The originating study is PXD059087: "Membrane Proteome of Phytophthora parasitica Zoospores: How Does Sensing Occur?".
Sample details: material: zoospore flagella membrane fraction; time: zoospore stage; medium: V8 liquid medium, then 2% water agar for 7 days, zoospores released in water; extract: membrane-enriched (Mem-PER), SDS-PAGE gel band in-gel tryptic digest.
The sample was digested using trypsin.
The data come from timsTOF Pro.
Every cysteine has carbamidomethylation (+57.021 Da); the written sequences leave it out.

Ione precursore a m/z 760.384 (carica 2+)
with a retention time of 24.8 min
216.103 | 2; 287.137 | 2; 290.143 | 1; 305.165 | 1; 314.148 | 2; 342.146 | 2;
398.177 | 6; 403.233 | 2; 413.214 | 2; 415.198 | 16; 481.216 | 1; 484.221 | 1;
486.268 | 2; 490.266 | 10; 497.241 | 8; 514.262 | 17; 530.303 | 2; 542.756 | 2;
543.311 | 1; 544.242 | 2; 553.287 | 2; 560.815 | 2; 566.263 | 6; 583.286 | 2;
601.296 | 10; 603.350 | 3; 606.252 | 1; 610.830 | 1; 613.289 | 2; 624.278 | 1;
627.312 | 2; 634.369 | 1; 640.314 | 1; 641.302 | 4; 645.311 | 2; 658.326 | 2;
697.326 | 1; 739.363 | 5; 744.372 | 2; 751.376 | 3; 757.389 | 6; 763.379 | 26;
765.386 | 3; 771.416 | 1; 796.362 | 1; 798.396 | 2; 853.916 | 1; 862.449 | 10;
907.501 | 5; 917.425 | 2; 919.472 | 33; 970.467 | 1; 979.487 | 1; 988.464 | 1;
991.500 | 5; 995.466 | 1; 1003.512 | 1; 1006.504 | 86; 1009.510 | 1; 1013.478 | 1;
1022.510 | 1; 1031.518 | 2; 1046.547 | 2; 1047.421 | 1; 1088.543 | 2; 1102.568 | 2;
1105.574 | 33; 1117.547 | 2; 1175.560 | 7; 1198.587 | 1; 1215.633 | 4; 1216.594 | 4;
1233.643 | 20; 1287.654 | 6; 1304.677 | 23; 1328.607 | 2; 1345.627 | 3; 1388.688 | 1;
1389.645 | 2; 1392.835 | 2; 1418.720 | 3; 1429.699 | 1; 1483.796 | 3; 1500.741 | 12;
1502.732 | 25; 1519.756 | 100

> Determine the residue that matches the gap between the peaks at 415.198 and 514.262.
The gap equals 99.064 and corresponds to valine (V), which has a residue mass of 99.068.

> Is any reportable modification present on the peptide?
Nope.

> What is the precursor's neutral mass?
With 1.00728 as the proton mass, (m/z − 1.00728) × 2 = 1518.753 Da.

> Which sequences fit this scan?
{"TNAQVSGVCISLDR": "99%"}

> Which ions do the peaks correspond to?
[(290.143, "y(2)"), (403.233, "y(3)"), (490.266, "y(4)"), (603.350, "y(5)"), (763.379, "y(6)"), (862.449, "y(7)"), (919.472, "y(8)"), (1006.504, "y(9)"), (1105.574, "y(10)"), (553.287, "y(10)++"), (1233.643, "y(11)"), (1304.677, "y(12)"), (1418.720, "y(13)"), (216.103, "b(2)"), (287.137, "b(3)"), (415.198, "b(4)"), (514.262, "b(5)"), (601.296, "b(6)"), (658.326, "b(7)"), (757.389, "b(8)"), (917.425, "b(9)"), (1117.547, "b(11)"), (1345.627, "b(13)"), (1088.543, "y(10)-NH3"), (1215.633, "y(11)-H2O"), (1216.594, "y(11)-NH3"), (1287.654, "y(12)-NH3"), (398.177, "b(4)-NH3"), (497.241, "b(5)-NH3"), (583.286, "b(6)-H2O"), (640.314, "b(7)-H2O"), (641.302, "b(7)-NH3"), (739.363, "b(8)-H2O"), (1013.478, "b(10)-NH3"), (1328.607, "b(13)-NH3"), (486.268, "a(5)"), (751.376, "precursor-H2O++"), (1519.756, "precursor"), (314.148, "internal NAQ"), (413.214, "internal NAQV")]